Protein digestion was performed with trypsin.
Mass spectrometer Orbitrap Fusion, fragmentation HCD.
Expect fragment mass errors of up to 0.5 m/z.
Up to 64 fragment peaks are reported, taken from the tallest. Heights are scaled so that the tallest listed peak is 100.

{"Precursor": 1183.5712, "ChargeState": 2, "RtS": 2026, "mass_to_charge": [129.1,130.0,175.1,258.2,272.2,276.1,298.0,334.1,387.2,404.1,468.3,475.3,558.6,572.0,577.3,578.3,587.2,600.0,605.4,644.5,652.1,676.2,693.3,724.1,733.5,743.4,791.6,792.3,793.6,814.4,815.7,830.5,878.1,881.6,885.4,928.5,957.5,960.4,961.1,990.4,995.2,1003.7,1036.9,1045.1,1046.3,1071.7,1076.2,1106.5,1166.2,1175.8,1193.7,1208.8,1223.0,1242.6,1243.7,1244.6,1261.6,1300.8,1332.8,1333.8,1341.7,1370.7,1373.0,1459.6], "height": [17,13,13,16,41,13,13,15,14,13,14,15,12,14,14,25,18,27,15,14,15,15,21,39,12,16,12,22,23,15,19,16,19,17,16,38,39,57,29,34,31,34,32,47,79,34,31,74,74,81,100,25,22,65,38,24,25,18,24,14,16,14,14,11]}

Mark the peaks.
b20^2 1046.3
b10 960.4
y5 578.3
y7 792.3
y6 693.3
b6-H2O 587.2
y16^2 881.6
y1-H2O 129.1
b8-H2O 743.4
y2-H2O 258.2
y6-NH3 676.2
b9-H2O 814.4
b6 605.4
y4 475.3
b3 334.1
b7-H2O 644.5
a6 577.3
y3-NH3 387.2
y2 276.1
y3 404.1
a8 733.5
b14 1459.6

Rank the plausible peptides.
LYGLGTGVAQKQNEDVDCAQEK, probability 0.99

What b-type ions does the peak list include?
b3, b6, b10, b14 and b20.

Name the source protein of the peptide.
CCR4-NOT transcription complex subunit 8 (Cnot8, Q9D8X5), residues 259 to 280.